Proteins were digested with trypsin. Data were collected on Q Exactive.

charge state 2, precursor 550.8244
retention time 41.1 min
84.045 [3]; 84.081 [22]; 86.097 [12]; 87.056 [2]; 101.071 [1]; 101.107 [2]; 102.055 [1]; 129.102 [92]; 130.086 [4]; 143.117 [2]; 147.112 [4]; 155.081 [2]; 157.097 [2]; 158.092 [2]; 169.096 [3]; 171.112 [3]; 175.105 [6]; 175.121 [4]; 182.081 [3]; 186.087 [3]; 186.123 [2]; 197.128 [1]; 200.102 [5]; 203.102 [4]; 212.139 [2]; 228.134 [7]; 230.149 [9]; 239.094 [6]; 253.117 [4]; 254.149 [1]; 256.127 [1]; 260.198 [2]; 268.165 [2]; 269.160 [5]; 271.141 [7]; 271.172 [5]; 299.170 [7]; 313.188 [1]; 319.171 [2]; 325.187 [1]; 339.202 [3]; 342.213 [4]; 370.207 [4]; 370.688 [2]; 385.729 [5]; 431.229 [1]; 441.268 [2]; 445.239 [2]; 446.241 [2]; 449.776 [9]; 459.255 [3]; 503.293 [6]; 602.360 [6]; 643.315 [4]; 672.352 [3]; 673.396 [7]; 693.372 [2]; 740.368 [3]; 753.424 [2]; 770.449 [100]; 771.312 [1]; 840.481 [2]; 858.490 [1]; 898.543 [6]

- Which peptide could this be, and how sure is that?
  TTKPAVAIGSR (0.99)

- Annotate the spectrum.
  84.081 is imm. K-NH3, 86.097 is imm. L/I, 101.107 is imm. K, 143.117 is internal-AV-CO, 158.092 is y1-NH3, 169.096 is internal-PA, 171.112 is internal-AV, 175.105 is a2, 175.121 is y1, 203.102 is b2, 212.139 is internal-TK-H2O, 230.149 is internal-TK, 268.165 is internal-PAV, 313.188 is b3-H2O, 319.171 is y3, 339.202 is internal-PAVA, 385.729 is y8²⁺, 449.776 is y9²⁺, 503.293 is y5, 602.360 is y6, 673.396 is y7, 753.424 is y8-NH3, 770.449 is y8, 898.543 is y9

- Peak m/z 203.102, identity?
  m/z 203.102: b2, the first 2 residues (TT), charge 1+.

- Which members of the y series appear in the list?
  y1, y3, y5, y6, y7, y8 and y9.

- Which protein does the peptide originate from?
  Dolichyl-phosphate beta-glucosyltransferase (ALG5, P40350), residues 199 to 209.